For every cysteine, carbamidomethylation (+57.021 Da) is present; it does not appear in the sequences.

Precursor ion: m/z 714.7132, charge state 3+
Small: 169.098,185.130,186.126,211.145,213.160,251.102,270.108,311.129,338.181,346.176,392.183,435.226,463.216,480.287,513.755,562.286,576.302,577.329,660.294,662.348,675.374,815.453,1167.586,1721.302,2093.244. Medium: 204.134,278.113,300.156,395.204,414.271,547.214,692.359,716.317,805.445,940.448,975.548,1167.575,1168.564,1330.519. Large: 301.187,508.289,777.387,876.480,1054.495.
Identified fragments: no ion series assigned
Candidates, best first: unassigned
Neutral mass: 2141.118 Da

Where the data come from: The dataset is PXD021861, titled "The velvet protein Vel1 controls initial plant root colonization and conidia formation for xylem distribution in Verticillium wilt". Taxonomy: Verticillium dahliae JR2. Sample conditions: strain: JR2; material: mycelium; medium: potato dextrose medium; time: 72 h growth; extract: GFP-Trap affinity pull-down. The peptides come from proteins digested with trypsin. The measurements were made on Q Exactive HF. Fragments with a clear isotope pattern were recalculated as singly charged ions.